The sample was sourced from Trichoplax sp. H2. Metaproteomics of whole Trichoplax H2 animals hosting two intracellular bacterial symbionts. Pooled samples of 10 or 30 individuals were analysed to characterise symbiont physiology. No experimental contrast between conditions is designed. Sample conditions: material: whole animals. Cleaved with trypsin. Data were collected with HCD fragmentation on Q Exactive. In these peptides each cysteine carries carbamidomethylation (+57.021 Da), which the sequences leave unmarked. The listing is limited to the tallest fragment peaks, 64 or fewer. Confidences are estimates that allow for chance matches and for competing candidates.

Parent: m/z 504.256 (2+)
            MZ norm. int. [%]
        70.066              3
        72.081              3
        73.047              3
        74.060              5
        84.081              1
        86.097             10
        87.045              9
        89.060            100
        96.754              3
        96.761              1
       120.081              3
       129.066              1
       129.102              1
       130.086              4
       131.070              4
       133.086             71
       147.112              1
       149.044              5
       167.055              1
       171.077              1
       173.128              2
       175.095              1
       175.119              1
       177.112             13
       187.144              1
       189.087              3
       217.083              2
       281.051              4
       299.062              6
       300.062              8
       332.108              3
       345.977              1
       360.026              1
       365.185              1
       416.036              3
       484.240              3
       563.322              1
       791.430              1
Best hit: TDDIVVSMK
Estimated confidence: good, 90%
Not ruled out: none
Intensity explained: 13%; Bonds covered: 5 of 8
Assignments: 72.081 -> imm. V, 74.060 -> a1, 84.081 -> imm. K-NH3, 86.097 -> imm. L/I, 129.102 -> y1-H2O, 130.086 -> y1-NH3, 147.112 -> y1, 189.087 -> a2, 217.083 -> b2, 332.108 -> b3, 365.185 -> y3, 563.322 -> y5, 791.430 -> y7